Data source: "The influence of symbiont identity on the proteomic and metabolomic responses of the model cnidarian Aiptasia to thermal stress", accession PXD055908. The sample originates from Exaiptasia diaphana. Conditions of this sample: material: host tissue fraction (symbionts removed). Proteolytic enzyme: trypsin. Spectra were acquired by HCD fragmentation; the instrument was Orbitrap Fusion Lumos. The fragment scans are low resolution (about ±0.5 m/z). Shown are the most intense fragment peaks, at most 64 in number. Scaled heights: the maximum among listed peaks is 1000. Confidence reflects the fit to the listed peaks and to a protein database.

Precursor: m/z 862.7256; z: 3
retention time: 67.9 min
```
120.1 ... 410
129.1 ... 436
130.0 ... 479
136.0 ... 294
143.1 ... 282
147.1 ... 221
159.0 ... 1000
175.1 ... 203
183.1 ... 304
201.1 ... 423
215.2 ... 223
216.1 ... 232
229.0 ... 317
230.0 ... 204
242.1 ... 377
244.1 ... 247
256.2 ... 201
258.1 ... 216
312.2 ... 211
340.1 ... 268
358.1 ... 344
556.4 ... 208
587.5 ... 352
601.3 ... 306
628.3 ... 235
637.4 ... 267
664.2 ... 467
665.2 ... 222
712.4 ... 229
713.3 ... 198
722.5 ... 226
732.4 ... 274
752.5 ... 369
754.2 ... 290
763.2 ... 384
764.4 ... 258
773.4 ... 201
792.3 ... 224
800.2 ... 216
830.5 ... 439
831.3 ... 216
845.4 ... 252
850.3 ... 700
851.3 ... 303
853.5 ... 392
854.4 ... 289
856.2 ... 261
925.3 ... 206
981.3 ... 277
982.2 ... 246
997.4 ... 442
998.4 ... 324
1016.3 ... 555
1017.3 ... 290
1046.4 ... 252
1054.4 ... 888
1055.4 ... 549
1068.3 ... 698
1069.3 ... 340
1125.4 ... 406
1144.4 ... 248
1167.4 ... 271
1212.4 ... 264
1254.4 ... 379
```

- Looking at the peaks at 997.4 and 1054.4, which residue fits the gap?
  The gap amounts to 57.0; the matching residue is glycine (G) at residue mass 57.0.

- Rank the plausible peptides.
  AAIFGHDGSC[Carbamidomethyl]WATSAGFSVSTEEAK, probability 99%

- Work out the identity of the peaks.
  159.0 (immonium W), 1054.4 (y10), 850.3 (y8), 1016.3 (b10), 1055.4 (y10 M+1), 130.0 (y1-NH3), 664.2 (y6), 997.4 (y9), 120.1 (immonium F), 1125.4 (y11), 763.2 (y7), 998.4 (y9 M+1), 851.3 (y8 M+1), 1017.3 (b10 M+1), 143.1 (b2), 637.4 (b12²⁺), 1212.4 (y12), 856.2 (b9), 628.3 (b12-H2O²⁺), 712.4 (b7), 665.2 (y6 M+1), 147.1 (y1), 256.2 (b3)

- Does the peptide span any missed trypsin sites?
  Count: 0.

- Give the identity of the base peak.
  You are looking at immonium W at m/z 159.0, which corresponds to the immonium ion of tryptophan.

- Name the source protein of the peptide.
  Profilin (A0A913XQW5), residues 20 to 44.